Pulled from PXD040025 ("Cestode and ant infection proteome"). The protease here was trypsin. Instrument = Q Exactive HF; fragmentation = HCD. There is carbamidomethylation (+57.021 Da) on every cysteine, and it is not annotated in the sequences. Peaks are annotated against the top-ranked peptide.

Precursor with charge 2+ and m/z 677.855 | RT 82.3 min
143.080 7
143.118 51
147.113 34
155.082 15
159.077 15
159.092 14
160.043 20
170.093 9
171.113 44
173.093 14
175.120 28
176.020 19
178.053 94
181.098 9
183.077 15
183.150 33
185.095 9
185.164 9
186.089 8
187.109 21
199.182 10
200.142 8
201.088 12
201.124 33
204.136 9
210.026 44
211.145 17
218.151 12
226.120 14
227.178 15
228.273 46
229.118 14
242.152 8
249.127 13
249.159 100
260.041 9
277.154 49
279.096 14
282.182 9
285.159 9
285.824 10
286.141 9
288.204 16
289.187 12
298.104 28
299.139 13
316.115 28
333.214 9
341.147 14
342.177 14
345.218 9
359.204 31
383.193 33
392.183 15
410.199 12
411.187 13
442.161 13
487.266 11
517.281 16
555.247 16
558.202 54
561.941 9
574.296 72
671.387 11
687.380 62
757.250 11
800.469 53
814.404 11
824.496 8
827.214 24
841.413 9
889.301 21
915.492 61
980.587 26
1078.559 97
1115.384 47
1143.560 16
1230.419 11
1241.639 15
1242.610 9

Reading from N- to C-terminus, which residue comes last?
Arginine, symbol R.

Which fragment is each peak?
| m/z | ion |
|---|---|
| 175.12 | y1 |
| 359.20 | y3 |
| 487.27 | y4 |
| 574.30 | y5 |
| 687.38 | y6 |
| 800.47 | y7 |
| 915.49 | y8 |
| 1078.56 | y9 |
| 277.15 | b2 |
| 555.25 | b4 |
| 342.18 | y3-NH3 |
| 249.16 | a2 |
| 392.18 | internal-YDL |
| 442.16 | internal-YYD |

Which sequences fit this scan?
#1 LYYDLLSQPSR (prob. 99%)

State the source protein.
glutathione transferase (LOC112458791, A0A6J1Q9M3, Temnothorax curvispinosus), residues 5 to 15; the same sequence is also encoded elsewhere (other genes: 1).

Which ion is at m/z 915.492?
Peak m/z 915.492 -> y8: the last 8 residues (DLLSQPSR), charge 1+.

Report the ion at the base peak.
You are looking at a2 at m/z 249.159, which corresponds to the first 2 residues (LY), charge 1+, minus CO.